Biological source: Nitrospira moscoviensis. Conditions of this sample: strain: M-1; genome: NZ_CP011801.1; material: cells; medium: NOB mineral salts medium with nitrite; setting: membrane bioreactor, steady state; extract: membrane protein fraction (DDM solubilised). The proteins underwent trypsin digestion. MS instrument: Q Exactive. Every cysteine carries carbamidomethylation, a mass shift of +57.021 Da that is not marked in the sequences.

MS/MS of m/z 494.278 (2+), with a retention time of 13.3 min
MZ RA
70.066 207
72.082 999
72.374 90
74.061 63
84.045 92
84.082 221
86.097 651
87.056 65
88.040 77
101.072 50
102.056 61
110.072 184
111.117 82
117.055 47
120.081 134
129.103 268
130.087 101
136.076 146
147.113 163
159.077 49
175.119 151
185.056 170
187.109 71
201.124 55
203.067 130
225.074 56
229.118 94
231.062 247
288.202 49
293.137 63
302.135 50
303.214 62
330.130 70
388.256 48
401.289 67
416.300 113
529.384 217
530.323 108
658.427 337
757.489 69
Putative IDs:
1) DDVELLRK (99%)
Modified residues: none | Elemental formula: C42H74N12O15 | Calculated mass: 986.5397 Da | Intensity explained: 68% | Cleavages seen: 6 of 7 | Organism: Nitrospira moscoviensis | Neutral mass: 986.541 Da
Peak assignments: 72.082 = immonium V; 84.045 = immonium E-H2O; 84.082 = immonium K-NH3; 86.097 = immonium L/I; 88.040 = a1+; 102.056 = immonium E; 129.103 = y1-H2O+; 130.087 = y1-NH3+; 147.113 = y1+; 201.124 = internal VE-CO; 203.067 = a2+; 229.118 = internal VE; 231.062 = b2+; 302.135 = a3+; 303.214 = y2+; 330.130 = b3+; 416.300 = y3+; 529.384 = y4+; 658.427 = y5+; 757.489 = y6+